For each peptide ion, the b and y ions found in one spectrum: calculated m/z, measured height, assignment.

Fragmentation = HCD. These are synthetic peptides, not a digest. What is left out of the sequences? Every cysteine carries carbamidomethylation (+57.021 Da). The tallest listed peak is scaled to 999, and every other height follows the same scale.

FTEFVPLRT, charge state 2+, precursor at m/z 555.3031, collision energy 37
(243.655,69) [y4++]
(249.123,219) [b2]
(276.167,37) [y2]
(378.166,174) [b3]
(389.251,29) [y3]
(486.303,999) [y4]
(525.234,18) [b4]
(585.372,323) [y5]
(624.303,2) [b5]
(732.440,519) [y6]
(861.483,500) [y7]
(962.531,153) [y8]

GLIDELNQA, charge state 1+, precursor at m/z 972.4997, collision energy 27
(171.113,63) [b2]
(218.114,179) [y2]
(284.197,116) [b3]
(332.156,337) [y3]
(399.224,192) [b4]
(445.241,216) [y4]
(528.266,999) [b5]
(574.283,69) [y5]
(641.350,586) [b6]
(689.310,77) [y6]
(755.393,314) [b7]
(802.394,67) [y7]
(883.452,517) [b8]

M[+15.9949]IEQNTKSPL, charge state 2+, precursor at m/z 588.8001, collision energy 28
(132.102,49) [y1]
(229.155,999) [y2]
(261.127,251) [b2]
(316.187,235) [y3]
(390.169,184) [b3]
(444.282,91) [y4]
(474.726,59) [b8++]
(518.228,65) [b4]
(545.329,66) [y5]
(632.271,48) [b5]
(659.372,94) [y6]
(733.319,109) [b6]
(787.431,163) [y7]
(861.413,85) [b7]
(916.473,343) [y8]
(948.445,453) [b8]
(1029.557,58) [y9]

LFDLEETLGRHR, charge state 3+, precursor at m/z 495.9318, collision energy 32
(175.119,114) [y1]
(234.643,1) [y3++]
(261.160,53) [b2]
(263.154,5) [y4++]
(312.178,32) [y2]
(319.696,7) [y5++]
(370.220,43) [y6++]
(376.187,42) [b3]
(434.741,73) [y7++]
(468.279,3) [y3]
(489.271,1) [b4]
(499.262,105) [y8++]
(525.300,9) [y4]
(555.804,366) [y9++]
(613.318,999) [y10++]
(618.313,9) [b5]
(638.385,6) [y5]
(656.338,1) [b11++]
(686.852,516) [y11++]
(739.432,8) [y6]
(868.475,5) [y7]
(997.517,3) [y8]

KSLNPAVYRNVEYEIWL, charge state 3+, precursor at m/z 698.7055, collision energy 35
(132.102,203) [y1]
(216.134,27) [b2]
(318.181,405) [y2]
(329.218,75) [b3]
(443.261,90) [b4]
(572.317,25) [b10++]
(611.317,37) [y9++]
(621.851,74) [b11++]
(686.373,372) [b12++]
(710.420,35) [b7]
(767.904,231) [b13++]
(832.426,999) [b14++]
(888.968,237) [b15++]
(1371.738,26) [b12]

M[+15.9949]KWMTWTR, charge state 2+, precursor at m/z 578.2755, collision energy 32
(175.119,120) [y1]
(276.138,232) [b2]
(276.167,46) [y2]
(462.217,131) [b3]
(504.758,75) [y7++]
(563.294,303) [y4]
(593.257,37) [b4]
(694.334,559) [y5]
(880.413,999) [y6]
(1008.508,83) [y7]

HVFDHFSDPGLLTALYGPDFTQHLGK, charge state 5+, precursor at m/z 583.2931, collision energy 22
(147.113,10) [y1]
(204.134,49) [y2]
(237.135,23) [b2]
(317.218,24) [y3]
(318.648,15) [b5++]
(342.195,6) [y6++]
(348.182,18) [y9+++]
(367.189,4) [y10+++]
(380.502,7) [b10+++]
(392.182,20) [b6++]
(415.730,25) [y7++]
(418.196,22) [b11+++]
(421.544,54) [y11+++]
(435.698,7) [b7++]
(454.277,27) [y4]
(455.891,51) [b12+++]
(459.238,64) [y12+++]
(473.243,6) [y8++]
(482.917,26) [y13+++]
(489.574,247) [b13+++]
(493.212,67) [b8++]
(499.230,11) [b4]
(513.253,36) [b14+++]
(516.600,115) [y14+++]
(521.769,204) [y9++]
(550.280,608) [y10++]
(554.295,53) [y15+++]
(570.249,551) [b10++]
(582.336,18) [y5]
(605.302,12) [b16+++]
(624.309,11) [b17+++]
(626.791,999) [b11++]
(631.812,969) [y11++]
(636.289,10) [b5]
(683.333,264) [b12++]
(688.354,442) [y12++]
(723.872,343) [y13++]
(733.857,110) [b13++]
(769.375,134) [b14++]
(774.396,414) [y14++]
(783.357,8) [b6]
(825.917,61) [b15++]
(830.452,20) [y7]
(830.938,43) [y15++]
(945.479,10) [y8]
(985.416,26) [b8]
(1042.532,22) [y9]
(1099.553,39) [y10]
(1139.490,10) [b10]
(1252.575,10) [b11]
(1262.616,9) [y11]